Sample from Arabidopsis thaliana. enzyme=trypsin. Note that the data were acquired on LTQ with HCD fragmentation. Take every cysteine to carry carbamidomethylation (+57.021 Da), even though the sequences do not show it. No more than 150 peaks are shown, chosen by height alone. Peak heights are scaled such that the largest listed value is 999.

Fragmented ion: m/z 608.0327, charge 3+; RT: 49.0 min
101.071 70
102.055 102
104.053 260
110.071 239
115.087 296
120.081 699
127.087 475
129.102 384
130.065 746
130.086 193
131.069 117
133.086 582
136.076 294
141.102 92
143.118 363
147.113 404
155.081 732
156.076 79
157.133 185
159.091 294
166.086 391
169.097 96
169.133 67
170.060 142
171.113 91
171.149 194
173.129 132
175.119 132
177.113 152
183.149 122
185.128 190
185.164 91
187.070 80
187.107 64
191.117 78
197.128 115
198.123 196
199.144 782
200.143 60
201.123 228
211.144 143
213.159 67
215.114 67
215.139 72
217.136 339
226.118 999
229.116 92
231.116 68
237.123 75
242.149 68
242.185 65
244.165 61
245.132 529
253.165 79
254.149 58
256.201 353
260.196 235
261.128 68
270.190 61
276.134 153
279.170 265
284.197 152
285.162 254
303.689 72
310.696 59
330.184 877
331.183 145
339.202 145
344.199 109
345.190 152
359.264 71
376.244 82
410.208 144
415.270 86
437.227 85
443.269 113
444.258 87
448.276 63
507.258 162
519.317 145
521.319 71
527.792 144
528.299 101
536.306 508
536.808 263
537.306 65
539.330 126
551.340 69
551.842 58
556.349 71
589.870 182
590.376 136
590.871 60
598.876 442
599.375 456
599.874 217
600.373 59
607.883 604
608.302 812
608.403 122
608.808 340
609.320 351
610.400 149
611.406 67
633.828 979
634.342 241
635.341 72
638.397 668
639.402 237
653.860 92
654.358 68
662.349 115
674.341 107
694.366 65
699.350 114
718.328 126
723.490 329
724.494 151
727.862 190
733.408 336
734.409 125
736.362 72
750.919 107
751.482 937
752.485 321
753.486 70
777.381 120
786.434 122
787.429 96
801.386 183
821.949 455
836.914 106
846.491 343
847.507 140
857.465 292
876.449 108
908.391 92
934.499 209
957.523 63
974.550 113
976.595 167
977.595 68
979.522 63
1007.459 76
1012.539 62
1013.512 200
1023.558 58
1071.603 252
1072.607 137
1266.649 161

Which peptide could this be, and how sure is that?
LRPATVLPQLVDASTLK, probability 0.99

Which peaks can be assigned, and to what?
ion	m/z
imm. Q	101.071
b2-NH3^2	127.087
y1-H2O	129.102
y1-NH3	130.086
y1	147.113
b3-H2O^2	175.119
y2-H2O	242.185
b2-NH3	253.165
y2	260.196
b2	270.190
b6-H2O^2	310.696
internal LPQ	339.202
b7^2	376.244
y4	448.276
y5	519.317
b5-H2O	521.319
y10-NH3^2	527.792
y10^2	536.306
y10^2 iso1	536.808
y10^2 iso2	537.306
b5	539.330
a6	610.400
a6 iso1	611.406
y6	634.342
y6 iso1	635.341
b6	638.397
b6 iso1	639.402
a7	723.490
a7 iso1	724.494
y7	733.408
y7 iso1	734.409
b7	751.482
b7 iso1	752.485
b7 iso2	753.486
y8	846.491
y9-NH3	957.523
y9	974.550
b9	976.595
b9 iso1	977.595
y10	1071.603
y10 iso1	1072.607